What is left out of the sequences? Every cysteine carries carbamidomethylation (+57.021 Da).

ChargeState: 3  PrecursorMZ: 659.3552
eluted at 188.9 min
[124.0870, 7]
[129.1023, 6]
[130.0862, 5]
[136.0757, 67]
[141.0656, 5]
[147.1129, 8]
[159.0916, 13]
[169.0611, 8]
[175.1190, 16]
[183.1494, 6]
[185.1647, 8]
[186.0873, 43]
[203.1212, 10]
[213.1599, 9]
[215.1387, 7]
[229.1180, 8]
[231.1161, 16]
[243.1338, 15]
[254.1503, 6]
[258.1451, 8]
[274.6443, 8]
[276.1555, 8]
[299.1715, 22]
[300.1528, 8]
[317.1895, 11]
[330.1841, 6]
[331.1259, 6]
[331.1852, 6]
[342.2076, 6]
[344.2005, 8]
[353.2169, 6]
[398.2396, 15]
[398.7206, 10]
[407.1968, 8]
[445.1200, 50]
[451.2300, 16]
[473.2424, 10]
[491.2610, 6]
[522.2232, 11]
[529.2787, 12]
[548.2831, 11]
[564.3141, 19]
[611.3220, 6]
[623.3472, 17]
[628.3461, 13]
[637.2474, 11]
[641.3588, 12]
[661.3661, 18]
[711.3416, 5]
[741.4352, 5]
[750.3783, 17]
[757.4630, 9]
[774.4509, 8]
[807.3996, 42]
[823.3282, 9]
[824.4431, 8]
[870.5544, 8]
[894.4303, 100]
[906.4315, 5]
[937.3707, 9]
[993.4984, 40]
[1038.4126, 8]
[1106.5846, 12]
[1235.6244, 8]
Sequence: ANIVMVLEIVSGGELFER
Confidence in the match: firm
Precursor mass error: -0.5 ppm
Bonds covered: 14 of 17
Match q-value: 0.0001
Organism: Homo sapiens
Order not fixed by the main ion series: A1-N2, G13-E14, F16-E17
Marked peaks: b(2)-NH3 (169.0611) | y(1) (175.1190) | int. IV-CO (185.1647) | b(2) (186.0873) | int. VM-CO (203.1212) | int. IV (213.1599) | int. LE-CO (215.1387) | int. VM (231.1161) | int. LE (243.1338) | b(3) (299.1715) | int. GEL (300.1528) | int. VMV (330.1841) | int. SGGE (331.1259) | int. IVM (344.2005) | b(4) (398.2396) | y(3) (451.2300) | int. MVLE (473.2424) | b(5) (529.2787) | y(4) (564.3141) | b(6)-NH3 (611.3220) | b(6) (628.3461) | b(7) (741.4352) | y(6) (750.3783) | y(7) (807.3996) | y(8) (894.4303) | y(9) (993.4984) | y(10) (1106.5846) | y(11) (1235.6244)

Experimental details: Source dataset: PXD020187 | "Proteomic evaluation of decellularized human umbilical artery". Sample source (organism): Homo sapiens. Digestion of the proteins employed trypsin. Data were collected with HCD fragmentation on LTQ.